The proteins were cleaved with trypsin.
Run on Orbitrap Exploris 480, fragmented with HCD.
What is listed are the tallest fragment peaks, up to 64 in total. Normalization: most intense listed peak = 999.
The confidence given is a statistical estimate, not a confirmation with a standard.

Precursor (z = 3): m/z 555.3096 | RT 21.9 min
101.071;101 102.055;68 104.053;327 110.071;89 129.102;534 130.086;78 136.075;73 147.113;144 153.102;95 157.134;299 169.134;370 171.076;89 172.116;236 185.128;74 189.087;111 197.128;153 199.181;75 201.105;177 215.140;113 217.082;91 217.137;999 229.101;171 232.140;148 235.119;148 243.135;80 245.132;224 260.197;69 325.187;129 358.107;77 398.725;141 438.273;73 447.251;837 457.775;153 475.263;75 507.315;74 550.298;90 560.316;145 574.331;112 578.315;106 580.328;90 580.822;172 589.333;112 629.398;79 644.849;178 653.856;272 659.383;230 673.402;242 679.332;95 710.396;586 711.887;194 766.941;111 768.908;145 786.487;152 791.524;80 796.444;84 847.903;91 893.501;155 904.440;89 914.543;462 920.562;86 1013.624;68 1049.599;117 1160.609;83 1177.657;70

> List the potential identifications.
{"MIIEQEEFQKKLK": 0.99}

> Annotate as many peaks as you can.
101.071 is imm Q, 102.055 is imm E, 104.053 is imm M, 129.102 is y1-H2O, 130.086 is y1-NH3, 147.113 is y1, 217.137 is a2, 245.132 is b2, 260.197 is y2, 580.328 is y9-H2O++, 580.822 is y9-NH3++, 589.333 is y9++, 644.849 is y10-H2O++, 653.856 is y10++, 710.396 is y11++, 766.941 is y12++, 791.524 is y6, 920.562 is y7, 1049.599 is y8, 1177.657 is y9

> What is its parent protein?
histidine kinase (Amuc_0858, B2UQF6), residues 1 to 13.

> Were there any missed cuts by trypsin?
2 found, after K10 and K11.

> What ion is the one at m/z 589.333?
m/z 589.333 is labelled y9++, which refers to the last 9 residues (QEEFQKKLK), charge 2+.

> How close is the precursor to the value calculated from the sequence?
Theoretical m/z 555.3078; mass error +3.3 ppm.